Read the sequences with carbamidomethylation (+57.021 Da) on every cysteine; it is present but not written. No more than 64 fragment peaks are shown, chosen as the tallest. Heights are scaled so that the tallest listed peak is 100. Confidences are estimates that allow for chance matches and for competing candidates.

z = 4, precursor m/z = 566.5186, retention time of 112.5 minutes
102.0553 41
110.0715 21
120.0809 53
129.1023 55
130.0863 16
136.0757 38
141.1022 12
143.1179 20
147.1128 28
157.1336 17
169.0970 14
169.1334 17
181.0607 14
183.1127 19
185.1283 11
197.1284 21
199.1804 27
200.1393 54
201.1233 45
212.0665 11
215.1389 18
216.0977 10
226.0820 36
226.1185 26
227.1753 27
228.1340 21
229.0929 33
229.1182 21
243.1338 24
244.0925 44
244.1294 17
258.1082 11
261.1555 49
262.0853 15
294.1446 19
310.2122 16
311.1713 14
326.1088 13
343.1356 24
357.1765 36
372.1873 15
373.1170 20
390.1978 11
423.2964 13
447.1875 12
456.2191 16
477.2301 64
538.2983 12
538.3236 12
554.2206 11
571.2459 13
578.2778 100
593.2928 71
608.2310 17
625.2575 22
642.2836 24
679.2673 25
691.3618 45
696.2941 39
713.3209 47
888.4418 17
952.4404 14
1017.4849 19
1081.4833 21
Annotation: 102.0553 = imm. E, 129.1023 = y1-H2O, 130.0863 = y1-NH3, 147.1128 = y1, 212.0665 = b2-NH3, 229.0929 = b2, 244.1294 = y2-NH3, 258.1082 = internal-DAA, 261.1555 = y2, 326.1088 = b3-NH3, 343.1356 = b3, 357.1765 = internal-IEN, 372.1873 = y3-H2O, 390.1978 = y3, 456.2191 = b4, 477.2301 = y4, 554.2206 = b5-NH3, 571.2459 = b5, 578.2778 = y5, 625.2575 = b6-NH3, 642.2836 = b6, 691.3618 = y6, 696.2941 = b7-NH3, 713.3209 = b7, 888.4418 = y8-CH4SO, 952.4404 = y8, 1017.4849 = y9-CH4SO, 1081.4833 = y9
Best candidate: NNNIDAAIENIENM[Oxidation]LTSENK - 99%
Modifications: oxidation on M14; Elemental formula: C91H151N27O38S; Monoisotopic mass: 2262.0434 Da; Intensity explained: 49%; Bond coverage: 14 of 19; Source protein: Leucine-rich PPR motif-containing protein, mitochondrial (LRPPRC, P42704); Species: Homo sapiens

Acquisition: The sample derives from Homo sapiens. Experimental condition: material: T lymphocyte nuclei; silac mix: resting vs IL-2 stimulated 5 min. Protein digestion was performed with trypsin. The peptide ions were fragmented by HCD.